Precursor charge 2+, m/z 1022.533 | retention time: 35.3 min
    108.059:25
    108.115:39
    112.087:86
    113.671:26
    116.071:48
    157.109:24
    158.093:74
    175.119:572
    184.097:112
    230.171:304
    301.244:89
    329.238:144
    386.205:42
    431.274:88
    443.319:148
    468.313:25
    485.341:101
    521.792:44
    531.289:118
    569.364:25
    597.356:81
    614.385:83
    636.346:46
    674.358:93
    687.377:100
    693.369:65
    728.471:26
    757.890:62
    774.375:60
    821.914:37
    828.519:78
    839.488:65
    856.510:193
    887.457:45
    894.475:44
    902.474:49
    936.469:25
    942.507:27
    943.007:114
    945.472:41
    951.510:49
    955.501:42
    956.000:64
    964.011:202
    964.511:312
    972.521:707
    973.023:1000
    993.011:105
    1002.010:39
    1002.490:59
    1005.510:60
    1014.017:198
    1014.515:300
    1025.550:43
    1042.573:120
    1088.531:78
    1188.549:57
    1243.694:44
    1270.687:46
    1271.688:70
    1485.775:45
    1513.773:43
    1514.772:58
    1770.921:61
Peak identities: y_1 at 175.12; y_3 at 531.29; y_5 at 774.38; y_7 at 1002.49; y_9 at 1188.55; b_1 at 329.24; b_2 at 485.34; b_3 at 614.39; b_5 at 856.51; b_7 at 1042.57; b_7²⁺ at 521.79; b_9 at 1270.69; b_11 at 1513.77; y_1-H2O at 157.11; y_1-NH3 at 158.09; y_2-NH3 at 386.21; b_2-NH3 at 468.31; b_3-NH3 at 597.36; b_5-NH3 at 839.49; b_7-NH3 at 1025.55; a_1 at 301.24; a_5 at 828.52; a_11 at 1485.78; precursor-NH3²⁺ at 1014.02; imm(R-NH3) at 112.09; cleaved tag at 230.17; precursor-NH3²⁺ M+1 at 1014.52; b_9 M+1 at 1271.69; b_11 M+1 at 1514.77
Likeliest peptide: (tmt)-VRELEGEVENEQK(succ)R 90%
Elemental formula: C82[13C]4H143N24[15N]O32
Explained intensity: 44%
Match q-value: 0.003

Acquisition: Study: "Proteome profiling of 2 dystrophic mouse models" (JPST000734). Species sampled: Mus musculus. Sample conditions: strain: C57BL/6 background; material: tibialis anterior muscle; health: mixed: healthy and Duchenne muscular dystrophy models; time: 16 weeks of age; multiplexed genotypes: wild type, mdx, mdx52 (3 mice each); fraction: IEF fraction 34. Digestion enzyme: trypsin. The peptide ions were fragmented by HCD; the mass spectrometer was Q Exactive.